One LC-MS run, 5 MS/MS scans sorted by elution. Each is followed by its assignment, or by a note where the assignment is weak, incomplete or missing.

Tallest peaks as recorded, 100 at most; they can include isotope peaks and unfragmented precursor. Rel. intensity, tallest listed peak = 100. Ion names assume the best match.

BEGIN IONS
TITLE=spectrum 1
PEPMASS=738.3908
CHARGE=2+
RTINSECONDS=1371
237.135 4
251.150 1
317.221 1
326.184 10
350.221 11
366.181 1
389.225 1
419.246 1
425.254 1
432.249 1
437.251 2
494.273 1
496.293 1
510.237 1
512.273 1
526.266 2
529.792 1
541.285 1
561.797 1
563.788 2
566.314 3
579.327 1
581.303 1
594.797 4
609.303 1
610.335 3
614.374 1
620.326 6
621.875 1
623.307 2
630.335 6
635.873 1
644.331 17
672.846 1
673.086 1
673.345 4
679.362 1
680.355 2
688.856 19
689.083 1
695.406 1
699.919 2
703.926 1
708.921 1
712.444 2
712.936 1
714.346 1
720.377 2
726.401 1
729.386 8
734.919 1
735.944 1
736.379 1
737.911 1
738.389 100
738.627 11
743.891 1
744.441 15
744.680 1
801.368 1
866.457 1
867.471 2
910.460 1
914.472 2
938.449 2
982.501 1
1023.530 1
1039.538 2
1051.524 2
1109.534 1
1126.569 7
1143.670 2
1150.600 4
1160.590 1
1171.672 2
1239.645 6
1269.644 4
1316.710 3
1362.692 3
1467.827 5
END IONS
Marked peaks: {"237.135": "b(2)", "251.150": "int. HL", "326.184": "y(3)", "350.221": "b(3)", "419.246": "b(4)-H2O", "425.254": "y(4)", "437.251": "b(4)", "494.273": "b(5)", "496.293": "y(5)", "526.266": "b(10)(2+)", "563.788": "y(11)(2+)", "581.303": "a(6)", "609.303": "b(6)", "610.335": "y(6)", "620.326": "y(12)(2+)", "644.331": "b(12)(2+)", "672.846": "b(13)(2+)", "688.856": "y(13)(2+)", "729.386": "parent-H2O(2+)", "738.389": "parent(2+)", "866.457": "b(8)", "867.471": "y(8)", "982.501": "y(9)", "1023.530": "a(10)", "1039.538": "y(10)", "1051.524": "b(10)", "1109.534": "y(11)-NH3", "1126.569": "y(11)", "1150.600": "b(11)", "1239.645": "y(12)", "1269.644": "b(12)-H2O"}
Likeliest peptide: VHLSGDEKNAVHGL - very strong, 99%
PTMs: none
Elemental formula: C63H102N20O21
Cleavages seen: 12 of 13
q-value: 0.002
Observed mass: 1474.767 Da

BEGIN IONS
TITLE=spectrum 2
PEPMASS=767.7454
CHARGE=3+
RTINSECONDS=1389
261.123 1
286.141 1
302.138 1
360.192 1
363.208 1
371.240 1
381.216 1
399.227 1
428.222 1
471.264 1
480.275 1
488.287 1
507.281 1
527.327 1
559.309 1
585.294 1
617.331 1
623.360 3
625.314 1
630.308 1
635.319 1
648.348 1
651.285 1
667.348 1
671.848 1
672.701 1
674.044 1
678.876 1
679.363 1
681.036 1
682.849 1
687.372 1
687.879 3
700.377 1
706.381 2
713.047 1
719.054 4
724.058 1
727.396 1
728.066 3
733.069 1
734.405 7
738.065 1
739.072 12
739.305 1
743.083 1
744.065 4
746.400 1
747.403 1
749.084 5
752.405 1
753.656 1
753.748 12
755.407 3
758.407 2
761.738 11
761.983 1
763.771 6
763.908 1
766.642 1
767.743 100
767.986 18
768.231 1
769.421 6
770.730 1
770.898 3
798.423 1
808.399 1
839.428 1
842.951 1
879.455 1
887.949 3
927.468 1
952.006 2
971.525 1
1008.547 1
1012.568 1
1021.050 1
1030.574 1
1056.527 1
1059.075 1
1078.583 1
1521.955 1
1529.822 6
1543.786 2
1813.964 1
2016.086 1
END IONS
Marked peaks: {"261.123": "y(2)", "286.141": "b(3)", "360.192": "y(3)", "371.240": "a(4)", "381.216": "b(7)(2+)", "399.227": "b(4)", "471.264": "y(4)-NH3", "480.275": "b(9)(2+)", "488.287": "y(4)", "507.281": "b(10)-NH3(2+)", "527.327": "b(5)", "559.309": "b(11)(2+)", "617.331": "y(5)", "623.360": "b(12)(2+)", "671.848": "y(11)(2+)", "672.701": "y(17)(3+)", "678.876": "b(13)-H2O(2+)", "679.363": "b(13)-NH3(2+)", "687.879": "b(13)(2+)", "706.381": "y(18)(3+)", "746.400": "y(6)-H2O", "747.403": "y(6)-H2O isotope", "761.738": "parent-H2O(3+)", "767.743": "parent(3+)", "769.421": "b(14)(2+)", "770.898": "y(13)(2+)", "839.428": "y(14)(2+)", "842.951": "b(15)(2+)", "879.455": "y(15)-NH3(2+)", "887.949": "y(15)(2+)", "927.468": "y(7)", "952.006": "y(16)(2+)", "971.525": "b(17)(2+)", "1008.547": "y(17)(2+)", "1012.568": "b(10)-H2O", "1021.050": "b(18)(2+)", "1030.574": "b(10)", "1056.527": "y(8)", "1059.075": "y(18)(2+)", "1813.964": "b(16)", "2016.086": "y(17)"}
Likeliest peptide: SPTIKPHPTASKEYFEKVNQ - very strong, 99%
PTMs: none
Elemental formula: C104H161N27O32
Cleavages seen: 16 of 19
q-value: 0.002
Observed mass: 2300.214 Da

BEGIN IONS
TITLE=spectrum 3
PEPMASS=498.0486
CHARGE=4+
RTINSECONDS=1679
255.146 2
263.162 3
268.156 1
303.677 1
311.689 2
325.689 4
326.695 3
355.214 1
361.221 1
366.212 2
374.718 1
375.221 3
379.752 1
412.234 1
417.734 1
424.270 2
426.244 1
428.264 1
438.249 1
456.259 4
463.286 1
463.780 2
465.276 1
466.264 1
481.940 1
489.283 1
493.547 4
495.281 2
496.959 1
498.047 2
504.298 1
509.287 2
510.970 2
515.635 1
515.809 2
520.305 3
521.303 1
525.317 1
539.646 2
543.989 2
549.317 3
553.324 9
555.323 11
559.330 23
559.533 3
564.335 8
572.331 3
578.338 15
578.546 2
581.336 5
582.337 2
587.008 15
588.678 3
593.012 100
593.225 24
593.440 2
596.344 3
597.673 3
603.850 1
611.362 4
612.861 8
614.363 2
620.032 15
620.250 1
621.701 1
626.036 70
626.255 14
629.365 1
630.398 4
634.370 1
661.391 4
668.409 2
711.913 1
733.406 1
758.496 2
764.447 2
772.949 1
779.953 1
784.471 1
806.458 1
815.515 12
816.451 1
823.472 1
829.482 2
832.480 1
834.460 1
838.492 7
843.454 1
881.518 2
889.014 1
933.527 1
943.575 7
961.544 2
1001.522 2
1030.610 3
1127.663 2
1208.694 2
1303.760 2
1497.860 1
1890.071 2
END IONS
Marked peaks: no assignments
Likeliest peptide: unidentified
Observed mass: 1988.165 Da

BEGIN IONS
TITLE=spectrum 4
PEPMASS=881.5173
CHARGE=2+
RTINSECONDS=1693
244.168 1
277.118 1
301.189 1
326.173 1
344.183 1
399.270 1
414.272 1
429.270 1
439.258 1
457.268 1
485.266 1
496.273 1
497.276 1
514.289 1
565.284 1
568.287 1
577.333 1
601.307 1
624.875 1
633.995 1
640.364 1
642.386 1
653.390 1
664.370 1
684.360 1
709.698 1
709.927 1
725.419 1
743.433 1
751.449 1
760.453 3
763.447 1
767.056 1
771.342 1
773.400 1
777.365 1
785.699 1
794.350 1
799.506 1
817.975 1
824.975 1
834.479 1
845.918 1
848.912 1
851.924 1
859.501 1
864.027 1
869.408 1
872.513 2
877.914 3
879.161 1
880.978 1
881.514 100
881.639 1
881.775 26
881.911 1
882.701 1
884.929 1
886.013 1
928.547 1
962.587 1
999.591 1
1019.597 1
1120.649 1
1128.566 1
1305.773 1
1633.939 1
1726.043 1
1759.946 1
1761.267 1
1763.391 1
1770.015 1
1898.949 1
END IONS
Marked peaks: {"244.168": "y(2)", "301.189": "y(3)", "326.173": "b(3)-H2O", "344.183": "b(3)", "414.272": "y(4)", "429.270": "a(4)", "439.258": "b(4)-H2O", "457.268": "b(4)", "496.273": "b(5)-H2O", "497.276": "b(5)-H2O isotope", "514.289": "b(5)", "577.333": "y(5)", "624.875": "y(12)(2+)", "642.386": "b(6)", "653.390": "y(13)(2+)", "664.370": "y(6)", "709.927": "y(14)(2+)", "725.419": "b(7)-H2O", "743.433": "b(7)", "751.449": "y(15)-H2O(2+)", "760.453": "y(15)(2+)", "763.447": "y(7)", "824.975": "y(16)(2+)", "834.479": "y(8)", "872.513": "parent-H2O(2+)", "881.514": "parent(2+)", "928.547": "b(9)", "962.587": "y(9)", "999.591": "b(10)", "1019.597": "y(10)", "1120.649": "y(11)", "1305.773": "y(13)"}
Likeliest peptide: LETLGKTGKAVSYLGPK - very strong, 99%
PTMs: none
Elemental formula: C80H136N20O24
Cleavages seen: 15 of 16
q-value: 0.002
Observed mass: 1761.020 Da

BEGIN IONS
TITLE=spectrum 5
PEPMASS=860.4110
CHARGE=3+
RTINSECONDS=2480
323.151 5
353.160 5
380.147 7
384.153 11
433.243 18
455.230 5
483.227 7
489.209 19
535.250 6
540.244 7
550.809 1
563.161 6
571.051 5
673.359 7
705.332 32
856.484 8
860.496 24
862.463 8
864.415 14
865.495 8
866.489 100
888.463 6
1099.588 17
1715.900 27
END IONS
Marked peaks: no assignments
Likeliest peptide: no confident match
Observed mass: 2578.211 Da

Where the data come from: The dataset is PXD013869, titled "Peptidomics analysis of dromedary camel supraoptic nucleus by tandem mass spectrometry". The sample was obtained from Camelus dromedarius. Seasonal peptidomics of the dromedary camel supraoptic nucleus, part of a study linking hypothalamo-neurohypophyseal system adaptation to summer dehydration. Tissue extracts from summer (n=3) and winter (n=4) animals were pooled by season, fractionated by HPLC, and peptide-containing fractions were characterized by LC-MS/MS for qualitative comparison. Experimental condition: run type: fraction series; material: supraoptic nucleus; setting: summer; extract: aqueous 2,5-dihydroxybenzoic acid extract, C18 HPLC fraction. A protease was not used on the sample before the peptides were measured. The instrument was impact HD.